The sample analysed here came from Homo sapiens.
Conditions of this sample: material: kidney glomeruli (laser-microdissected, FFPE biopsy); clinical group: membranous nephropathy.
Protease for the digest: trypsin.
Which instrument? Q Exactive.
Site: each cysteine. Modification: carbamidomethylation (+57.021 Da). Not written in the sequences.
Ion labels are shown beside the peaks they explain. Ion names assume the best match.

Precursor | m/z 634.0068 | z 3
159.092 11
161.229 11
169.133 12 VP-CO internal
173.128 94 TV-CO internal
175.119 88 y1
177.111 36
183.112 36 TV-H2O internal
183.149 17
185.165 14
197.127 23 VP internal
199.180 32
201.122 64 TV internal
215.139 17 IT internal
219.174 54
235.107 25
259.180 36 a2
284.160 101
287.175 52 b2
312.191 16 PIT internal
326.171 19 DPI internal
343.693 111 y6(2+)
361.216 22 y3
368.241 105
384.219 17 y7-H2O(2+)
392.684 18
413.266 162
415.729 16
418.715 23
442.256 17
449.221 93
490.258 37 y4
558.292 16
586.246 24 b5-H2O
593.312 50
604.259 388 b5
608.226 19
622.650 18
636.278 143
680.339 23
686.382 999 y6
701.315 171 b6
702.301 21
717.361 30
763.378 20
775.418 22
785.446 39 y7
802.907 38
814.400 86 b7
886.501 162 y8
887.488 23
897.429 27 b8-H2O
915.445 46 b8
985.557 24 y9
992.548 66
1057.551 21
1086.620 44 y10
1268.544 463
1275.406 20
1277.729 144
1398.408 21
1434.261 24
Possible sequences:
* (+26)-LFDSDPITVTVPVEVSR 90%
Mods: an acetaldehyde adduct on the N-terminus | Monoisotopic mass: 1898.9989 Da | Explained intensity: 58% | Cleavages seen: 11 of 16 | From protein: Clusterin (CLU, P10909) | Taxon: Homo sapiens